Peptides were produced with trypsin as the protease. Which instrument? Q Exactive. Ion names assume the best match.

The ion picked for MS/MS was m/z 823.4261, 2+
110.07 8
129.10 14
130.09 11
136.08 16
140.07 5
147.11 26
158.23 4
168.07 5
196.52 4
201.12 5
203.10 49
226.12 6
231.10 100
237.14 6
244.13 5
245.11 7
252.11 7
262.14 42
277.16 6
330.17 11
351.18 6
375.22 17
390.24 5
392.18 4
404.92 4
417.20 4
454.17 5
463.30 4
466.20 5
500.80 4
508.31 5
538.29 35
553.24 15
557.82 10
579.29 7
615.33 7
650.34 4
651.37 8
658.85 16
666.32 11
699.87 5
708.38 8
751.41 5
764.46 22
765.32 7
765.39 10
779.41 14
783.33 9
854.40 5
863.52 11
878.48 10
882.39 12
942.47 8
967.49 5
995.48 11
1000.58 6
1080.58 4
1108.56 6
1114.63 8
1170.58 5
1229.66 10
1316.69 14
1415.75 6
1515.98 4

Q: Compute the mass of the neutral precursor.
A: (m/z − 1.00728) × 2 = 1644.838 Da.

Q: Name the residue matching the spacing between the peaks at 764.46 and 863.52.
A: The step is 99.06; valine (V) has residue mass 99.07 and matches it.

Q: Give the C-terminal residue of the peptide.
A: Lysine (K)

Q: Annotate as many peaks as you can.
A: 110.07 -> imm H, 129.10 -> y1-H2O, 130.09 -> y1-NH3, 136.08 -> imm Y, 147.11 -> y1, 203.10 -> a2, 231.10 -> b2, 237.14 -> int. HV, 244.13 -> y2-H2O, 245.11 -> y2-NH3, 252.11 -> int. NH, 262.14 -> y2, 277.16 -> int. IY, 330.17 -> b3, 351.18 -> int. NHV, 375.22 -> y3, 390.24 -> int. LIY, 392.18 -> int. YLD, 417.20 -> b4, 454.17 -> int. SN[Deamidated]NH, 463.30 -> int. HVLI, 466.20 -> int. N[Deamidated]NHV, 500.80 -> y8++, 538.29 -> y4, 557.82 -> y9++, 615.33 -> y10++, 651.37 -> y5, 658.85 -> y11++, 699.87 -> y12-NH3++, 708.38 -> y12++, 764.46 -> y6, 765.32 -> b7-H2O, 783.33 -> b7, 854.40 -> a8, 863.52 -> y7, 882.39 -> b8, 995.48 -> b9, 1000.58 -> y8, 1108.56 -> b10, 1114.63 -> y9, 1229.66 -> y10, 1316.69 -> y11, 1415.75 -> y12

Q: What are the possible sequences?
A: TEVSN[Deamidated]NHVLIYLDK
P(correct): 0.98

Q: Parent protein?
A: Alpha-2-macroglobulin (A2M, Q7SIH1, Bos taurus), residues 1444 to 1457.

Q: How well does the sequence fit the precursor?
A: By calculation the m/z is 823.4252, which means an error of +1.1 ppm.

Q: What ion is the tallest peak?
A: At m/z 231.10 the ion is b2, which denotes the first 2 residues (TE), charge 1+.